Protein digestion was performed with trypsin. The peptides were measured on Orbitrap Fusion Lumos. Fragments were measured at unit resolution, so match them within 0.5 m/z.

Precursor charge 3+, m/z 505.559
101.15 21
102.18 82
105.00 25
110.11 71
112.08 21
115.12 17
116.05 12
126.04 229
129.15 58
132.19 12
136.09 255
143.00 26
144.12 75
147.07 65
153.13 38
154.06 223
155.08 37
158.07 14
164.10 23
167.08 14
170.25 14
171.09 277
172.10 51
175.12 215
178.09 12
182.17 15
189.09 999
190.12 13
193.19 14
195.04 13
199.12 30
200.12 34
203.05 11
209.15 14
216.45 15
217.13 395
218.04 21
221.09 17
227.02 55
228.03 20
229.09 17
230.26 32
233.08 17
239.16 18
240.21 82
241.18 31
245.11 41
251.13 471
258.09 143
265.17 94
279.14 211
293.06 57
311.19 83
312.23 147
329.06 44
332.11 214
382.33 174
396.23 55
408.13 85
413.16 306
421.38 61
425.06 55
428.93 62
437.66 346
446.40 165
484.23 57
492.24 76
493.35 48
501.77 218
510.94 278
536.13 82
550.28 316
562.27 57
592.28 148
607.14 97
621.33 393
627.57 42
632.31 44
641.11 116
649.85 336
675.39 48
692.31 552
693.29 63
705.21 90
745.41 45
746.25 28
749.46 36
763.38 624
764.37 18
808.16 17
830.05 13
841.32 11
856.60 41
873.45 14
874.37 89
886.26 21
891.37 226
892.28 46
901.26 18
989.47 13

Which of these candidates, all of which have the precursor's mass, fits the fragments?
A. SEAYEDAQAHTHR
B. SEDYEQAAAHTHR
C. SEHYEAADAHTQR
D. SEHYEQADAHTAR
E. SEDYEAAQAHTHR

The answer is B. Matches among the b and y ions: 9 for A, 16 for B, 5 for C, 4 for D and 14 for E.

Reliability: almost certain, 99%
Identified fragments:
a2: 189.09
y7: 763.38
y6: 692.31
b2: 217.13
y5: 621.33
y11++: 649.85
y4: 550.28
y3: 413.16
y9++: 510.94
Y immonium: 136.09
y8: 891.37
y9-H2O++: 501.77
y1: 175.12
b3: 332.11
y7++: 382.33
y8++: 446.40
y10++: 592.28
y2: 312.23
y5++: 311.19
H immonium: 110.11
y6 iso1: 693.29
y3-NH3: 396.23
y8 iso1: 892.28
y7-H2O: 745.41
b2-H2O: 199.12
y7-H2O iso1: 746.25
y7 iso1: 764.37